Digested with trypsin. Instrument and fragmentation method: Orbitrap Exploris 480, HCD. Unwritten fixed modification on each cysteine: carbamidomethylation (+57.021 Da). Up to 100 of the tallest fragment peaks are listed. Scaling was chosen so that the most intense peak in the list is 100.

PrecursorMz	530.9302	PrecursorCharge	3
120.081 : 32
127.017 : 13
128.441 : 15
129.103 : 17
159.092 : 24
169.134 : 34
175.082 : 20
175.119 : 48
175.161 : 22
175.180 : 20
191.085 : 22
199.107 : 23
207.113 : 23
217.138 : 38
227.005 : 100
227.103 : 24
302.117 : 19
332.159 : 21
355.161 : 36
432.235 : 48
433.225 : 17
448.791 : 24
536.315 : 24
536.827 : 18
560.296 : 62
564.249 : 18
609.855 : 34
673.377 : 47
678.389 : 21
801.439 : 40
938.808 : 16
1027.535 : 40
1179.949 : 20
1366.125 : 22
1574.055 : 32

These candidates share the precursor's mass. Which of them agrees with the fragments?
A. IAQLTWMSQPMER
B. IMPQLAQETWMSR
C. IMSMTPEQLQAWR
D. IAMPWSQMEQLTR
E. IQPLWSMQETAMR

C

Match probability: 99%
Ions assigned: {"y4": 560.296, "y3": 432.235, "y1": 175.119, "y5": 673.377, "y6": 801.439, "y8": 1027.535, "a2": 217.138, "int PEQ": 355.161, "Imm-W": 159.092, "b3": 332.159, "b5": 564.249}